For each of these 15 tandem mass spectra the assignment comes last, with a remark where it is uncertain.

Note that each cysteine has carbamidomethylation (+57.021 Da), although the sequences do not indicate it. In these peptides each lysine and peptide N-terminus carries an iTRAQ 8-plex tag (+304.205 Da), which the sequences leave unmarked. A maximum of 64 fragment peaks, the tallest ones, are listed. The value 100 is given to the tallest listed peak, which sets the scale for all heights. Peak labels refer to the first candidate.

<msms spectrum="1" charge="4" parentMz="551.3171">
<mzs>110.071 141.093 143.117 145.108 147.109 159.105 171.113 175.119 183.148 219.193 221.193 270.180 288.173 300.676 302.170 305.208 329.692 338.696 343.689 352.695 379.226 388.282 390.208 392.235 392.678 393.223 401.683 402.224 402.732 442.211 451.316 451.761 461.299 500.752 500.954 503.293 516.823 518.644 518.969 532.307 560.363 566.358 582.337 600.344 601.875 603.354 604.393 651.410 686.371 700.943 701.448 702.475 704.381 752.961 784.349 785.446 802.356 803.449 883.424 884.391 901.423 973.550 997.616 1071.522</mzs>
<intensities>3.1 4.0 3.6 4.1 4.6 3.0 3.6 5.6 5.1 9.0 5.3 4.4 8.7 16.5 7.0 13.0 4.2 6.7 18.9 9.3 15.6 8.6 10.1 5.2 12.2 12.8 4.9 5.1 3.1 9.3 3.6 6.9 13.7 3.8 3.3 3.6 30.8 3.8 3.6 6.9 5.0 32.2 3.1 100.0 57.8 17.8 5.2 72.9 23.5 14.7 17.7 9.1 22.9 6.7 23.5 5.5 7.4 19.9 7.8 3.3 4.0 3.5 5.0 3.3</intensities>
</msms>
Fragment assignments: y1 +R 175.119, y4 +GAS 390.208, y5 +I 503.293, y6 +P 600.344, y6++ 300.676, y7++ +K 516.823, y8++ +V 566.358, y9++ +A 601.875, y10++ +V 651.410, y11++ +V 700.943, b1 +S 392.235, b5 802.356, b6 +V 901.423, b8 +VA 1071.522, y6-H2O 582.337, b3-H3PO4 532.307, b5-H3PO4 704.381, b5-H2O 784.349, b6-H3PO4 803.449, b6-H2O 883.424, b8-H3PO4 973.550, b10-H3PO4++ 752.961, internal VA-CO 143.117, internal VA 171.113, internal VVA 270.180, internal VAVK 702.475, cleaved tag 305.208, y11++ 13C 701.448
Best match: SAS(ph)ATVVAVKPIGASR - leaning; S(ph)ASATVVAVKPIGASR - doubtful

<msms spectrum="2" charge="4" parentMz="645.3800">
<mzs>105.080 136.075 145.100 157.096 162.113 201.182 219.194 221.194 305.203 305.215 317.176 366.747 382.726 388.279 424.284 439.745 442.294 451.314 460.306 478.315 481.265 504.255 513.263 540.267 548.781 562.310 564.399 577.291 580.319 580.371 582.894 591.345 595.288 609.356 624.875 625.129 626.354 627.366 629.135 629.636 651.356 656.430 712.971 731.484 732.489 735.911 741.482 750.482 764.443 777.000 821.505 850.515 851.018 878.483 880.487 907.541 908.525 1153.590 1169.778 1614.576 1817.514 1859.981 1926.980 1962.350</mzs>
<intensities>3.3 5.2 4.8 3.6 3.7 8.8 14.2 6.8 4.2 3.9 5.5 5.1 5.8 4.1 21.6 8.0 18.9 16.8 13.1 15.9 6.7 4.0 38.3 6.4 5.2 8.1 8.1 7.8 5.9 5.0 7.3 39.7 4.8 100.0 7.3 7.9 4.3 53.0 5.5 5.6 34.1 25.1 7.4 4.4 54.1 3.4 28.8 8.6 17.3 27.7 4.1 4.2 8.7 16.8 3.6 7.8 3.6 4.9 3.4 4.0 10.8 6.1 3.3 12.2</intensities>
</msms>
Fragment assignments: y1 +K 451.314, y2 +L 564.399, y4 +PA 732.489, y4++ 366.747, y5++ +K 582.894, y6++ +F 656.430, y7++ +L 712.971, y8++ +G 741.482, y9++ +A 777.000, y10++ +M(ox) 850.515, y11++ +N 907.541, b3 +SST 580.319, b4 +A 651.356, b5 +L 764.443, b6 +N 878.483, b3-H2O 562.310, precursor-CH4SO++++ 629.135, internal GLFK 750.482, cleaved tag 305.215, y10++ 13C 851.018
Best match: SSTALNM(ox)AGLFKPALK isolated at M+1 - confident

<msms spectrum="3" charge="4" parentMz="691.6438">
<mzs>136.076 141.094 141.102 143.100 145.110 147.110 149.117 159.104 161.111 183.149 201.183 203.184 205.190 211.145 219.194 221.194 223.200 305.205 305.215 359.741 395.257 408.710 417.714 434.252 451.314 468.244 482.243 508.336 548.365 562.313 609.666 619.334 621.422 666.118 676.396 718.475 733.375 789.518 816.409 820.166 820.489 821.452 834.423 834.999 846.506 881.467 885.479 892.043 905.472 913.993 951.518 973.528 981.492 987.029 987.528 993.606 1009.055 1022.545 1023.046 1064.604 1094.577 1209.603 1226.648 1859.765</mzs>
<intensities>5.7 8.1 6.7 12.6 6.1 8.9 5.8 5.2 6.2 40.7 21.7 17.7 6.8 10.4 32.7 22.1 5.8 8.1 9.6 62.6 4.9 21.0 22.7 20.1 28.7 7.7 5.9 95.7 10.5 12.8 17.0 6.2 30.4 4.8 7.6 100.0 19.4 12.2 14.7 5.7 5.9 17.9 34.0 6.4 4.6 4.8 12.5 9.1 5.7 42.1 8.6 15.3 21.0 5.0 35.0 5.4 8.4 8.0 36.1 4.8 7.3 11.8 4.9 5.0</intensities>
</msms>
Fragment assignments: y1 +K 451.314, y2 +G 508.336, y3 +I 621.422, y4 +P 718.475, y4++ 359.741, y5 +A 789.518, y5++ 395.257, y7 +GF 993.606, y10++ +DKQ 834.999, b1 +E 434.252, b2 +Q 562.313, b3 +G 619.334, b4 +N 733.375, b5 +T 834.423, b6 +F 981.492, b7 +L 1094.577, b8 +D 1209.603, b9++ +K 821.452, b10++ +Q 885.479, b11++ +G 913.993, b12++ +F 987.528, b13++ +A 1023.046, b5-H2O 816.409, b11-NH3++ 905.472, internal PI-CO 183.149, internal PI 211.145, internal DKQ 676.396, cleaved tag 305.215
Best match: EQGNTFLDKQGFAPIGK isolated at M+1 - confident

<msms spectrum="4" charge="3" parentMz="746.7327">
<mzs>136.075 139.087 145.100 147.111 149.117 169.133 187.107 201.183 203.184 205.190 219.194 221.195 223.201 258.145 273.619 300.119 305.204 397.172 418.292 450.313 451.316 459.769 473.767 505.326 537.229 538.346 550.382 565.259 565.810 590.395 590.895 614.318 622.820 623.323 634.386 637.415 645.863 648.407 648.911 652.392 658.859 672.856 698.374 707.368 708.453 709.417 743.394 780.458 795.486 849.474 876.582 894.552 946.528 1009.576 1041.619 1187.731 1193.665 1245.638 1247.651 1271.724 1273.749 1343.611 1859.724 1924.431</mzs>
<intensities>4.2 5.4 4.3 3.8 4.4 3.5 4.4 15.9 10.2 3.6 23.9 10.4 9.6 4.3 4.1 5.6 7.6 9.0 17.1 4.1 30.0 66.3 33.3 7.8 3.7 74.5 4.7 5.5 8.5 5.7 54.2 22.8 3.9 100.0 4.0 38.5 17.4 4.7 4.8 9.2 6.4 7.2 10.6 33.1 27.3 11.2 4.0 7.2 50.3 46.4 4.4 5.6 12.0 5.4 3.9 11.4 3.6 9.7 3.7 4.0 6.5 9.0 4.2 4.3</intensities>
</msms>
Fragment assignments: y1 +K 451.316, y2 +S 538.346, y3 +V 637.415, y4 +A 708.453, y5 +S 795.486, y6 +V 894.552, y7 +D 1009.576, y9 +PS 1193.665, y10++ +P 645.863, b1 +L 418.292, b2 +S 505.326, b3 +F 652.392, b4 +G 709.417, b5 +A 780.458, b10 1343.611, b3-H2O 634.386, b6-H3PO4 849.474, b7-H3PO4 946.528, b10-H3PO4 1245.638, internal VS 187.107, internal VSA 258.145, internal PSD 300.119, internal PPSD 397.172
Best match: LSFGAS(ph)PPSDVSAVSK isolated at M+1 - confident

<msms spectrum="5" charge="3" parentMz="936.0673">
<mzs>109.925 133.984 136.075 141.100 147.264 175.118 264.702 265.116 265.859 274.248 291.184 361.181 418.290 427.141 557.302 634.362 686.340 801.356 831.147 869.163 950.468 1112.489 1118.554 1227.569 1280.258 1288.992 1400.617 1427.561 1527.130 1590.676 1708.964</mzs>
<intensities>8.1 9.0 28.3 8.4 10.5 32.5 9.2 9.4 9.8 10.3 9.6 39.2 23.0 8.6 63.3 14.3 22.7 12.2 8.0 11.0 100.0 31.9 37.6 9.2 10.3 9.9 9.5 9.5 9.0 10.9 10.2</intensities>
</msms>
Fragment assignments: y1 +R 175.118, y3 +GE 361.181, y5 +PV 557.302, y6 +E 686.340, y7 +D 801.356, b1 +L 418.290, b3 +TD 634.362, b6 +NSD 950.468, b8 +PA 1118.554, y10-H3PO4 1112.489, y13-H3PO4 1427.561, y14-H3PO4 1590.676, Imm-Y 136.075
Best match: LTDNSDPAYDAENS(ph)QDEPVGER - confident

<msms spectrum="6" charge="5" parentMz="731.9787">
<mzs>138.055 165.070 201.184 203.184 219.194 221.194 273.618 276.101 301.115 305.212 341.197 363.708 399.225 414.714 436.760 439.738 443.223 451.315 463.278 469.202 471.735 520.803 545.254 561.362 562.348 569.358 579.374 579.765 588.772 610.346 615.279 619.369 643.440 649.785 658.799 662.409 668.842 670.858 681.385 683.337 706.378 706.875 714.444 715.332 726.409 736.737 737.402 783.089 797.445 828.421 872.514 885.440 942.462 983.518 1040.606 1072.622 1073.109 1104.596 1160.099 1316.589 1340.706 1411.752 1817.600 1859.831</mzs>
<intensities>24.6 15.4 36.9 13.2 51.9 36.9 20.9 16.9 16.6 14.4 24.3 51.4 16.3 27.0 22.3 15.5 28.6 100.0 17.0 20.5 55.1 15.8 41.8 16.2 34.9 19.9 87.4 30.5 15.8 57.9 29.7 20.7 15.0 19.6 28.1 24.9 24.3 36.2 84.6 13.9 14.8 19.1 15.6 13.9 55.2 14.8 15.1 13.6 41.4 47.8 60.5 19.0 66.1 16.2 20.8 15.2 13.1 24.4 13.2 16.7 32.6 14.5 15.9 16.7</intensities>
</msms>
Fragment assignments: y1 +K 451.315, y2 +Q 579.374, y3 +M(ox) 726.409, y3++ 363.708, y4 +A 797.445, y4++ 399.225, y6 +DA 983.518, y10++ 668.842, y15++ 1104.596, y15+++ 736.737, b2 +GT 463.278, b3 +F 610.346, b4 +A 681.385, b5 +M(ox) 828.421, b6 +G 885.440, b7 +G 942.462, b17++ 1160.099, y2-H2O 561.362, y2-NH3 562.348, y3-CH4SO 662.409, b11-H2O 1316.589, internal M(ox)Q 276.101, internal AND 301.115, internal PAAND 469.202, internal PIK 643.440, internal PIKND 872.514, cleaved tag 305.212
Best match: GTFAM(ox)GGM(ox)SASIPIKNDPAANDAAM(ox)QK isolated at M+1 - confident

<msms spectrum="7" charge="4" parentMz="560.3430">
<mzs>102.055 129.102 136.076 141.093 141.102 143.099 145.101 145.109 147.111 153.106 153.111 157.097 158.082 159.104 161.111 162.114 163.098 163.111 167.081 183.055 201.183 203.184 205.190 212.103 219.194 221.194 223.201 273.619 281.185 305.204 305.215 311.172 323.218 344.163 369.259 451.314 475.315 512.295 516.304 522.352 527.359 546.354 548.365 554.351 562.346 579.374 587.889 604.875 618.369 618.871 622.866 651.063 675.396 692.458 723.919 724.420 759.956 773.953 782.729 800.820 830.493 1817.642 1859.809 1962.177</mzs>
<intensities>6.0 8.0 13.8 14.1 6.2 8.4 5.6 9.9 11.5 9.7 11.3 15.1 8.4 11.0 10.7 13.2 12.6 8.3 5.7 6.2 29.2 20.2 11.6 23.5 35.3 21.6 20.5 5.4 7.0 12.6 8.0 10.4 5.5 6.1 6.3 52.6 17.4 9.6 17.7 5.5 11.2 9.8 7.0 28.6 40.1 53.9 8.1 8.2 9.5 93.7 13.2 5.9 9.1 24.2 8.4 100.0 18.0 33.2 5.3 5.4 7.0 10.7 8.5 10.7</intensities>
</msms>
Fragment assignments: y1 +K 451.314, y2 +Q 579.374, y3 +I 692.458, b2 +GL 475.315, b3 +A 546.354, b4 +E 675.396, b5++ +K 554.351, b6++ +E 618.871, b8++ +PN 724.420, b9++ +V 773.953, b10++ +I 830.493, y2-NH3 562.346, internal PN 212.103, internal PNV 311.172, Imm-E 102.055, cleaved tag 305.215
Best match: GLAEKEPNVIQK - confident

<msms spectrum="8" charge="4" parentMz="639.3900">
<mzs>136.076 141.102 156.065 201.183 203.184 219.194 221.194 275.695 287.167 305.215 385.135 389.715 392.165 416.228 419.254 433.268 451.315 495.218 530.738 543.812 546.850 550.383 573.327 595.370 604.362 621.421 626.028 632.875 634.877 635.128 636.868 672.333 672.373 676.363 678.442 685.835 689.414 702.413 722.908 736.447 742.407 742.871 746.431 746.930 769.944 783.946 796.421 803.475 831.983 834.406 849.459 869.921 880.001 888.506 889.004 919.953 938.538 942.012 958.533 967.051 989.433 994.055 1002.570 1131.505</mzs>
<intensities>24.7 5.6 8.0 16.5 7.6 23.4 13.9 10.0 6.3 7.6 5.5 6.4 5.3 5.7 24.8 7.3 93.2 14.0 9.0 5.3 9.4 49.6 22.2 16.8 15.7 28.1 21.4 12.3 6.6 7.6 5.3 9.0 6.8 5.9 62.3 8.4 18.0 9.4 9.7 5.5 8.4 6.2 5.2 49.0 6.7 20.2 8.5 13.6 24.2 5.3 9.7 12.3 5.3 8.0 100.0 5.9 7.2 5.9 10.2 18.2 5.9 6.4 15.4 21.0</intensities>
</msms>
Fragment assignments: y1 +K 451.315, y2 +V 550.383, y2++ 275.695, y3 +A 621.421, y4 +G 678.442, b1 +Q 433.268, b4++ +INK 546.850, b5++ +D 604.362, b6++ +G 632.875, b7++ +I 689.414, b8++ +D 746.930, b9++ +L 803.475, b10++ +G 831.983, b11++ +N 889.004, b12++ +V 938.538, b13++ +G 967.051, b14++ +A 1002.570, y10-NH3++ 636.868, b11-H2O++ 880.001, b13-NH3++ 958.533, b14-NH3++ 994.055, precursor-NH3++++ 634.877, cleaved tag 305.215, precursor-NH3++++ 13C 635.128
Best match: QINKDGIDLGNVGAVK isolated at M+1 - fairly confident

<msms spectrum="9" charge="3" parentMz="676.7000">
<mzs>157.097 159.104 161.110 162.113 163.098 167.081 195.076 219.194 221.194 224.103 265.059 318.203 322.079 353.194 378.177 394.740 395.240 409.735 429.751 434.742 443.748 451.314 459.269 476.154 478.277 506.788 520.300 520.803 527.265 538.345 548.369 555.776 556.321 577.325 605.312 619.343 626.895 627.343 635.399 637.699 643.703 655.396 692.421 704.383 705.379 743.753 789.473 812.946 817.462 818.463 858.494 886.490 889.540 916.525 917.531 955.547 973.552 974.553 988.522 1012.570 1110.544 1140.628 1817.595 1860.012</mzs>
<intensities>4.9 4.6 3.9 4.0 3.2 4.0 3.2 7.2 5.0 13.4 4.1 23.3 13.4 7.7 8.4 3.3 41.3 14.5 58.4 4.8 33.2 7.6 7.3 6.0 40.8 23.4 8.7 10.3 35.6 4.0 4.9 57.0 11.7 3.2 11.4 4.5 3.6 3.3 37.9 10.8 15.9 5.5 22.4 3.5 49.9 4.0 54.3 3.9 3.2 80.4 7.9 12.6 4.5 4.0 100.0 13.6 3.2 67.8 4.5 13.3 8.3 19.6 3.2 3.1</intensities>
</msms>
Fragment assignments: y1 +K 451.314, y2 +S 538.345, y3 +P 635.399, y3++ 318.203, y4 +G 692.421, y5 +P 789.473, y5++ 395.240, y7++ +PS(ph) 527.265, y8 +G 1110.544, y8++ 555.776, y9++ +V 605.312, b3 +GSA 520.300, b4 +G 577.325, b5 +Q 705.379, b6 +L 818.463, b7 +V 917.531, b8 +G 974.553, y6-H3PO4 858.494, y6-H3PO4++ 429.751, y7-H3PO4 955.547, y7-H3PO4++ 478.277, y8-H3PO4 1012.570, y8-H3PO4++ 506.788, y9-H3PO4++ 556.321, b10-H3PO4 1140.628, a7 889.540, precursor-H3PO4+++ 643.703, internal VG 157.097, internal PS(ph) 265.059, internal GPS(ph) 322.079
Best match: GSAGQLVGPS(ph)PGPSK isolated at M+1 - confident

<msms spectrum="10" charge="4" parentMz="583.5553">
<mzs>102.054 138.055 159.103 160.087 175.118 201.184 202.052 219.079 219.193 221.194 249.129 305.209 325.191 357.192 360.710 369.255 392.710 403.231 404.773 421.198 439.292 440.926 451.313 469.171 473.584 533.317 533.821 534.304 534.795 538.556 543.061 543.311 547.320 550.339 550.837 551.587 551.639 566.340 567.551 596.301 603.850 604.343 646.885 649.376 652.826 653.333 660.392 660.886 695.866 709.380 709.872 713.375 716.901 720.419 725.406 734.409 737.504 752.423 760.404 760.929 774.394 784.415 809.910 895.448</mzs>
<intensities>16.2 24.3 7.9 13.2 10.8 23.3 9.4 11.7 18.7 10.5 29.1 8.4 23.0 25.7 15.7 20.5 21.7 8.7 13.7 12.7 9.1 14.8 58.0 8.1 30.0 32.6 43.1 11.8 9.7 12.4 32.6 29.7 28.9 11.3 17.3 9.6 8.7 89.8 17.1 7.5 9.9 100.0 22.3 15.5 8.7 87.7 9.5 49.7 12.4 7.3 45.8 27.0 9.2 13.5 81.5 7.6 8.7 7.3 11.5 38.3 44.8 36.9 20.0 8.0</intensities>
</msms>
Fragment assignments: y1 +K 451.313, y2 +D 566.340, y3 +M(ox) 713.375, y3++ 357.192, y4 +A 784.415, y4++ 392.710, b1 +K 737.504, b1++ 369.255, b2++ +A 404.773, b5++ +S(ph)TD 596.301, b6++ +N 653.333, b7++ +L 709.872, b8++ +E 774.394, b9++ +A 809.910, y3-CH4SO 649.376, y3-CH4SO++ 325.191, y4-CH4SO 720.419, y4-CH4SO++ 360.710, y5-H2O 895.448, b3-H3PO4++ 439.292, b5-H3PO4++ 547.320, b6-H3PO4++ 604.343, b7-H3PO4++ 660.886, b8-H3PO4++ 725.406, b9-H3PO4++ 760.929, precursor-CH4SO++++ 567.551, internal AM(ox) 219.079, Imm-E 102.054, cleaved tag 305.209
Best match: KAS(ph)TDNLEAM(ox)DK - fairly confident; KAST(ph)DNLEAM(ox)DK - doubtful

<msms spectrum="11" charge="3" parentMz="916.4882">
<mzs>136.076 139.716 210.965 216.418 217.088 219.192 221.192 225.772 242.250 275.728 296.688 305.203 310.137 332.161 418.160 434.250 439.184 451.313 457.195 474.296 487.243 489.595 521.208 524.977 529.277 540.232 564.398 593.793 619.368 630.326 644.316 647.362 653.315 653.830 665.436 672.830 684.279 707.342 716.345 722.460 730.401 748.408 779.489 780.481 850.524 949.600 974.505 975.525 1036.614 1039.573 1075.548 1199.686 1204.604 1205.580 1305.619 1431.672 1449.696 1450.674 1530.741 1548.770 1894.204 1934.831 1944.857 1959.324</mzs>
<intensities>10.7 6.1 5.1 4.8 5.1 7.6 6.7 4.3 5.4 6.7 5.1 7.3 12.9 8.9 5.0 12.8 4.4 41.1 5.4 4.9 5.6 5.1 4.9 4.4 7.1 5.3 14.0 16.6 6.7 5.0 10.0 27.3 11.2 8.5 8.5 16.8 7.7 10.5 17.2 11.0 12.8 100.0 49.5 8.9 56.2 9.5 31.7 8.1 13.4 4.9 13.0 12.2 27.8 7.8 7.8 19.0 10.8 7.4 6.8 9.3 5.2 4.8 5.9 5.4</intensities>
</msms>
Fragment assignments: y1 +K 451.313, y2 +I 564.398, y3 +T 665.436, y4 +G 722.460, y5 +G 779.489, y6 +A 850.524, y7 +V 949.600, y8 +S 1036.614, y9 +Y 1199.686, b1 +E 434.250, b4 +GGV 647.362, b5 +T 748.408, b7 +PE 974.505, b8 +T 1075.548, b9 +E 1204.604, b10 +T 1305.619, b12 +GS 1449.696, b13 +V 1548.770, b5-H2O 730.401, b12-H2O 1431.672, b13-H2O 1530.741, a4 619.368, internal PETE 457.195, Imm-Y 136.076, y5 13C 780.481, b7 13C 975.525
Best match: EGGVTPETETGSVYSVAGGTIK - confident

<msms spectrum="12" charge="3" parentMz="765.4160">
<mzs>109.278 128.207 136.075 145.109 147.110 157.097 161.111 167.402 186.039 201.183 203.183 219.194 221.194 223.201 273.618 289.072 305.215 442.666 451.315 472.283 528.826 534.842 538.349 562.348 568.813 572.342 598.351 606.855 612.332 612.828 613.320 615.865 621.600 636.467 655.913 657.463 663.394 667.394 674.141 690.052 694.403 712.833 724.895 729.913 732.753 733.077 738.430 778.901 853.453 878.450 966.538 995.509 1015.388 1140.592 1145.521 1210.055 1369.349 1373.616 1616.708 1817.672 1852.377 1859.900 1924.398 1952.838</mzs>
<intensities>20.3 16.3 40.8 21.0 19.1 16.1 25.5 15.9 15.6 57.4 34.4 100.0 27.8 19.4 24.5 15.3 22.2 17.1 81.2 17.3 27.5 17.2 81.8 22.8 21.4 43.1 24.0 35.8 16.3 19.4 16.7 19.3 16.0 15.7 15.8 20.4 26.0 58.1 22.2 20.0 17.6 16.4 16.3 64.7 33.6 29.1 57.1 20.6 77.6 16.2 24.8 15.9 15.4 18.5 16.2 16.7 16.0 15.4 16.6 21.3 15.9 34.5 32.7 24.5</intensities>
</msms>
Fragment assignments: y1 +K 451.315, y2 +S 538.349, y3 +E 667.394, y4 +A 738.430, y5 +D 853.453, y6 +L 966.538, y8 +SS 1140.592, b12++ 778.901, b7-H3PO4++ 472.283, b8-H3PO4++ 528.826, b8-H2O++ 568.813, b9-H3PO4++ 572.342, b9-H2O++ 612.332, b10-H3PO4++ 615.865, b12-H3PO4++ 729.913, precursor-H3PO4+++ 732.753, cleaved tag 305.215, b9-H2O++ 13C 612.828, b9-H2O++ 13C2 613.320, precursor-H3PO4+++ 13C 733.077
Best match: RVVSAGS(ph)LSSLDAESK - leaning; RVVS(ph)AGSLSSLDAESK - doubtful

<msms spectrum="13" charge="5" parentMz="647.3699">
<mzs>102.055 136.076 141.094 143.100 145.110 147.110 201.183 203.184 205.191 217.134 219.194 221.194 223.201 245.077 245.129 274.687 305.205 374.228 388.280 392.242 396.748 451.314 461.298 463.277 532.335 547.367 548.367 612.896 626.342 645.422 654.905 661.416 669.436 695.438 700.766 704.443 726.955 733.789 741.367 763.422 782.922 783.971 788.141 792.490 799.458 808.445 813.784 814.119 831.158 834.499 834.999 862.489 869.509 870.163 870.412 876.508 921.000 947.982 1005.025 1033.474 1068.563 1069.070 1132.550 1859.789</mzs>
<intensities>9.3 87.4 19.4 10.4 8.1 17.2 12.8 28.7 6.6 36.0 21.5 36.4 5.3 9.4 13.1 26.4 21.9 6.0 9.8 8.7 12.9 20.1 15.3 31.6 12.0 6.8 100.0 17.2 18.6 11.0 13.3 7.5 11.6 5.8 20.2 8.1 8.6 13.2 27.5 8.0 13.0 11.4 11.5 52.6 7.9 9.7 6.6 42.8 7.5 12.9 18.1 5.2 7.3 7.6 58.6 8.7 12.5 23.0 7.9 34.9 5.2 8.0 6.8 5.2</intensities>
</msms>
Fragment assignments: y1 +K 451.314, y2 +P 548.367, y2++ 274.687, y3 +F 695.438, y4 +P 792.490, y4++ 396.748, y5++ +K 612.896, y6++ +I 669.436, y7++ +D 726.955, y8++ +N 783.971, y9++ +T 834.499, y10+++ +K 700.766, y11+++ +V 733.789, y12+++ +Y 788.141, y13+++ +E 831.158, y14+++ +D 869.509, b1 +S 392.242, b2 +A 463.277, b3 +Y 626.342, b4 +D 741.367, b5 +E 870.412, b6 +Y 1033.474, b7 +V 1132.550, b8++ +K 782.922, b11++ +TND 947.982, b13+++ +IK 814.119, internal PF-CO 217.134, internal DE 245.077, internal PF 245.129, internal DIK 661.416, internal KTND 763.422, Imm-E 102.055, Imm-Y 136.076, y9++ 13C 834.999
Best match: SAYDEYVKTNDIKPFPK isolated at M+1 - confident

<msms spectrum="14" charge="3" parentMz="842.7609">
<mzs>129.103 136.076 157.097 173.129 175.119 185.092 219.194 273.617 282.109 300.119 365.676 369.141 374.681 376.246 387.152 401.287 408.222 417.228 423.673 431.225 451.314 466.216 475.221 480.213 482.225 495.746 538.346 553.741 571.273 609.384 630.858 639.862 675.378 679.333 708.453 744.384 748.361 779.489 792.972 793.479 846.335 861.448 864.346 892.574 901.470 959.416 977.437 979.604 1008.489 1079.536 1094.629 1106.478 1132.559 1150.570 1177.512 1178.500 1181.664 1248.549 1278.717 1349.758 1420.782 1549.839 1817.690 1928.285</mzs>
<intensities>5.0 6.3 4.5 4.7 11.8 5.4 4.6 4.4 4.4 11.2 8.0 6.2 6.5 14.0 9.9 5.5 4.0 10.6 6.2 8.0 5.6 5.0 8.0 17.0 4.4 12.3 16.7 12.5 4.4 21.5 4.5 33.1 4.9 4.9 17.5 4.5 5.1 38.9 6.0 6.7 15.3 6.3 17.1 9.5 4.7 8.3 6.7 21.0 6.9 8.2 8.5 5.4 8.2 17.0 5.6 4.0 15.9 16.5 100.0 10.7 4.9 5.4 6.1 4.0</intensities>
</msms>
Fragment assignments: y1 +R 175.119, y3 +LI 401.287, y4 +H 538.346, y5 +A 609.384, y6 +V 708.453, y7 +A 779.489, y8 +L 892.574, y9 +S 979.604, y10 +D 1094.629, y11 +S 1181.664, y12 +P 1278.717, y12++ 639.862, y13 +A 1349.758, y13++ 675.378, y14 +A 1420.782, y15 +E 1549.839, b1 +A 376.246, b5 864.346, b6 +I 977.437, b7 +E 1106.478, b8 +A 1177.512, b9 +A 1248.549, y12-H2O++ 630.858, b4-H3PO4 679.333, b5-H2O 846.335, b6-H2O 959.416, b7-H3PO4 1008.489, b8-H3PO4 1079.536, b9-H3PO4 1150.570, internal PS-CO 157.097, internal PS 185.092, internal PSD-H2O 282.109, internal PSD 300.119, internal PSDS 387.152, internal PSDSLA 571.273, b8 13C 1178.500
Best match: AS(ph)SM(ox)SIEAAPSDSLAVAHLIR - tentative; ASS(ph)M(ox)SIEAAPSDSLAVAHLIR - tentative

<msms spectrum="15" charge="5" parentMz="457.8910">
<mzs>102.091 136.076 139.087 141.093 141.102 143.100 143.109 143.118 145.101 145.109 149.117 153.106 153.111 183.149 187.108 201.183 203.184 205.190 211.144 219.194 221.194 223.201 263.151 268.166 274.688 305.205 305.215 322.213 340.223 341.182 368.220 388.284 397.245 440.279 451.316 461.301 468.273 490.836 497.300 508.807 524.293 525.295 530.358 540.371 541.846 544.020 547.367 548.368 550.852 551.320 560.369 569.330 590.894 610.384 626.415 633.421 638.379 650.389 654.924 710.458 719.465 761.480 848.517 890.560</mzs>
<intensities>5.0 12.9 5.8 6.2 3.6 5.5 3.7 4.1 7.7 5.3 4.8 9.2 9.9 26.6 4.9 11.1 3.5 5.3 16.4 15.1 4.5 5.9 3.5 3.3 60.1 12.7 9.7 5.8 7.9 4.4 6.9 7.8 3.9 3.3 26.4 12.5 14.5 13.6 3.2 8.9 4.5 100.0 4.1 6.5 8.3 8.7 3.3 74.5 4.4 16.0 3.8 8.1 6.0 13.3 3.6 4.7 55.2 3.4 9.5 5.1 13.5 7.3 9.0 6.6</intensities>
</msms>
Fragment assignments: y1 +K 451.316, y2 +P 548.368, y2++ 274.688, y3++ +K 490.836, y4++ +V 540.371, y5++ +T 590.894, y6++ +A 626.415, y7++ +G 654.924, b1 +Y 468.273, b2 +G 525.295, b3 +I 638.379, y2-H2O 530.358, a1 440.279, a2 497.300, a3 610.384, internal IP(ox)L 340.223, internal GIP(ox)L 397.245, internal P(ox)LLGAT 569.330, internal TVK 633.421, Imm-Y 136.076, cleaved tag 305.215
Best match: YGIP(ox)LLGATVKPK - confident

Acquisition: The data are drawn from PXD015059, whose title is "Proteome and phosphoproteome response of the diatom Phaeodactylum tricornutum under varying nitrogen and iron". The sample is from Phaeodactylum tricornutum. The experiment used LTQ Orbitrap Velos as its mass spectrometer.